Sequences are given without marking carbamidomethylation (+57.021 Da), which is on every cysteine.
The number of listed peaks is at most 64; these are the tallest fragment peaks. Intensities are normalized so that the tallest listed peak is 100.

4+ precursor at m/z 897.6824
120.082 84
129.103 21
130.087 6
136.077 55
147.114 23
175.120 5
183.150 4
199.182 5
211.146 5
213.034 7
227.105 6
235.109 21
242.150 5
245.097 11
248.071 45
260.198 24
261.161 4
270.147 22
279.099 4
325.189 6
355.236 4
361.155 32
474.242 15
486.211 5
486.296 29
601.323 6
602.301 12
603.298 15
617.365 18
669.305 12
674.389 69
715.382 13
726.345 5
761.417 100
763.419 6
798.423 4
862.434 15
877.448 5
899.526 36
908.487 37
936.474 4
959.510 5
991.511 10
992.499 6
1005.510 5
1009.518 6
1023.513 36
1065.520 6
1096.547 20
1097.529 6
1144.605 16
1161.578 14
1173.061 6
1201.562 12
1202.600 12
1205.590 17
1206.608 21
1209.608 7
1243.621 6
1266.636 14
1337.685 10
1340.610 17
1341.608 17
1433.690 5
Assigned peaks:
| m/z | ion |
|---|---|
| 147.114 | y1 +K |
| 260.198 | y2 +L |
| 617.365 | y6 |
| 674.389 | y7 +G |
| 761.417 | y8 +S |
| 908.487 | y9 +F |
| 1023.513 | y10 +D |
| 248.071 | b2 +SC |
| 361.155 | b3 +I |
| 474.242 | b4 +I |
| 602.301 | b5 +Q |
| 715.382 | b6 +I |
| 1209.608 | b10 |
| 1337.685 | b11 +K |
| 1173.061 | b20^2 |
| 1201.562 | b21^2 +G |
| 1340.610 | b23^2 +YD |
| 129.103 | y1-H2O |
| 130.087 | y1-NH3 |
| 1005.510 | y10-H2O |
| 1341.608 | y13-NH3 |
| 235.109 | int. FS |
| 242.150 | int. IQ |
| 279.099 | int. YD |
| 355.236 | int. IIQ |
| 120.082 | Imm-F |
| 136.077 | Imm-Y |
Hits:
1. SCIIQILEHDKDGLEFTETDGYDFSGGSNVLK, probability 99%
PTMs: only the fixed ones
Molecular formula: C156H239N39O56S
Error: +6.4 ppm
Backbone bonds with an ion: 16 of 31
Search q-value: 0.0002
Precursor neutral mass: 3586.700 Da
Order not fixed by the main ion series: S1-C2, L7-D10, D12-D20, G27-V30

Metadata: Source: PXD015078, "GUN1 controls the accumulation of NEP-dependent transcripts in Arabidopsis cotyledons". The biological source of the sample is Arabidopsis thaliana. Conditions of this sample: strain: Col-0; genotype: wild type; material: seedlings (cotyledons); treatment: lincomycin; time: 6 days after sowing; extract: soluble protein fraction. Proteolysis: trypsin. Which instrument? Q Exactive.